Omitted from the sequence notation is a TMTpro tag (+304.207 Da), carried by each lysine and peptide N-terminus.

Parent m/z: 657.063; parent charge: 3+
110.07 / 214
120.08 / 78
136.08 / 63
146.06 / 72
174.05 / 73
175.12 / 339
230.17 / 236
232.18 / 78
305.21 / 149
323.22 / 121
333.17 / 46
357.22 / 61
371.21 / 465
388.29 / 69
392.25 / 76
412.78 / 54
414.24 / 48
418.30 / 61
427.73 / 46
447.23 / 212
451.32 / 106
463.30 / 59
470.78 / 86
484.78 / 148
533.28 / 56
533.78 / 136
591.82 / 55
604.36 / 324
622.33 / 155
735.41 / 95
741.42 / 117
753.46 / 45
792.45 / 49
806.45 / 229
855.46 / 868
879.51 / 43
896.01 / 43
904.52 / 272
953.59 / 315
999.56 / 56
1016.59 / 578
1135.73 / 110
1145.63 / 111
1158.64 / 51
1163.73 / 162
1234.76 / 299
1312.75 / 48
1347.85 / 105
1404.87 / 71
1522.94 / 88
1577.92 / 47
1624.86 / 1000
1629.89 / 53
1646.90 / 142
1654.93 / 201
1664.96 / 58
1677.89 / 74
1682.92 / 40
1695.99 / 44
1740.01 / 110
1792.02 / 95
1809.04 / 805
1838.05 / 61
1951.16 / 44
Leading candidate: SKEPIALGTW[Trp->Kynurenin]VR 90%
Modified residues: oxidation to kynurenine on W10; Chemical formula: C77[13C]14H151N19[15N]4O24; Calculated mass: 1968.1653 Da; Cleavages seen: 10 of 11; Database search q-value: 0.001; Protein: Agrin (Agrn, A2ASQ1); Protein positions: 1597-1608; Organism: Mus musculus; Measured neutral mass: 1968.167 Da
Marked peaks: y1 = 175.12; y5 = 622.33; y6 = 735.41; y7 = 806.45; y9 = 1016.59; y10 = 1145.63; y11 = 1577.92; b1 = 392.25; b2^2 = 412.78; b3 = 953.59; b5 = 1163.73; b6 = 1234.76; b7 = 1347.85; b8 = 1404.87; b9^2 = 753.46; b10 = 1695.99; y3-NH3 = 447.23; y9-NH3 = 999.56; a5 = 1135.73; tag ion = 305.21

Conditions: The sample was taken from Mus musculus. Sample details: strain: C57BL/6J; genotype: wild type; mixed in run: ages 6, 15, 24 and 30 months. Protein digestion was performed with trypsin. Spectra were acquired on Orbitrap Fusion Lumos.